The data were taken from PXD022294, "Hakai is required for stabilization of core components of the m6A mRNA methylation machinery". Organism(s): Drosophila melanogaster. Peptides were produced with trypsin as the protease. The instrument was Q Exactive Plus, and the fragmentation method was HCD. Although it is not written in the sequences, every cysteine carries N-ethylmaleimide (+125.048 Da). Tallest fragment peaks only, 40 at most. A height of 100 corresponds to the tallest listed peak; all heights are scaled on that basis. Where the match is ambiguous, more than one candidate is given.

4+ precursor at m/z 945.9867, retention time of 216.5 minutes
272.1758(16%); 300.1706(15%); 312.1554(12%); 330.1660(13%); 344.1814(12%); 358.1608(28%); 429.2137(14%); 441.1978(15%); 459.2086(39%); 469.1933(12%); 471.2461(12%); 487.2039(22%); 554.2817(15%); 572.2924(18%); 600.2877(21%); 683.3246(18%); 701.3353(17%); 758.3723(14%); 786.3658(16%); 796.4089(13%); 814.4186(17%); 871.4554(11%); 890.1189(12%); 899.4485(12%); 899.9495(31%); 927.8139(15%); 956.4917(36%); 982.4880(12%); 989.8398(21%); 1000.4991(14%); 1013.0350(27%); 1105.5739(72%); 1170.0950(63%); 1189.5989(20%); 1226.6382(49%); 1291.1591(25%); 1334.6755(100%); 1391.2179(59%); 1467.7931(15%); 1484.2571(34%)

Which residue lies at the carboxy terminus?
The residue is lysine (K).

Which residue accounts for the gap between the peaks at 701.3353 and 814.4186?
That is a gap of 113.0833, so it matches leucine or isoleucine (L/I) (residue mass 113.0841).

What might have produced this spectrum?
TIEDIELWLSEIEGQLLSEDHGKDLTSVQNLQK, probability 0.99

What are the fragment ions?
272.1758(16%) [internal-LW-CO]; 300.1706(15%) [internal-LW]; 312.1554(12%) [internal-LSE-H2O]; 330.1660(13%) [internal-LSE]; 344.1814(12%) [b3]; 358.1608(28%) [internal-IED]; 429.2137(14%) [internal-ELW]; 441.1978(15%) [b4-H2O]; 459.2086(39%) [b4]; 469.1933(12%) [unassigned]; 471.2461(12%) [internal-IEDI]; 487.2039(22%) [internal-EDIE]; 554.2817(15%) [b5-H2O]; 572.2924(18%) [b5]; 600.2877(21%) [unassigned]; 683.3246(18%) [b6-H2O]; 701.3353(17%) [b6]; 758.3723(14%) [unassigned]; 786.3658(16%) [unassigned]; 796.4089(13%) [b7-H2O]; 814.4186(17%) [b7]; 871.4554(11%) [unassigned]; 890.1189(12%) [y24 3+]; 899.4485(12%) [unassigned]; 899.9495(31%) [y16 2+]; 927.8139(15%) [y25 3+]; 956.4917(36%) [y17 2+]; 982.4880(12%) [b8-H2O]; 989.8398(21%) [y26 3+]; 1000.4991(14%) [b8]; 1013.0350(27%) [y18 2+]; 1105.5739(72%) [y20 2+]; 1170.0950(63%) [y21 2+]; 1189.5989(20%) [y31 3+]; 1226.6382(49%) [y22 2+]; 1291.1591(25%) [y23 2+]; 1334.6755(100%) [y24 2+]; 1391.2179(59%) [y25 2+]; 1467.7931(15%) [y13]; 1484.2571(34%) [y26 2+]